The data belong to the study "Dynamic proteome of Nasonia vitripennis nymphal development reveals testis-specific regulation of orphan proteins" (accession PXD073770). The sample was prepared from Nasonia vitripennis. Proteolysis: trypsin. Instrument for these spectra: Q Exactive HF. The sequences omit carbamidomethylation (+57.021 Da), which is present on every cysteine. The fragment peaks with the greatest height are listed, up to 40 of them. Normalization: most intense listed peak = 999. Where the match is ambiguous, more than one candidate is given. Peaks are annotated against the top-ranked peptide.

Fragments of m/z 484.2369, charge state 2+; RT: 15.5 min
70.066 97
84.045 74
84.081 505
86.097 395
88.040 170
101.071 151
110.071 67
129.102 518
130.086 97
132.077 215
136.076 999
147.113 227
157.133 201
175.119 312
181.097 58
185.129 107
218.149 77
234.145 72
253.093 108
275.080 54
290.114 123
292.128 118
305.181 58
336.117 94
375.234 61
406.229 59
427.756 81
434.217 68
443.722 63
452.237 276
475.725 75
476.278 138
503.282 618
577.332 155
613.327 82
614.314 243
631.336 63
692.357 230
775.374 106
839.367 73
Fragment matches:
m/z 175.12: y1
m/z 839.37: y7
m/z 775.37: y7-CH4SO
m/z 452.24: precursor-CH4SO²⁺
m/z 475.73: precursor-NH3²⁺
m/z 70.07: imm P
m/z 84.08: imm K-NH3
m/z 88.04: imm D
Rank 1: KGFM[Oxidation]TPDR - 0.75 or anything else - 0.25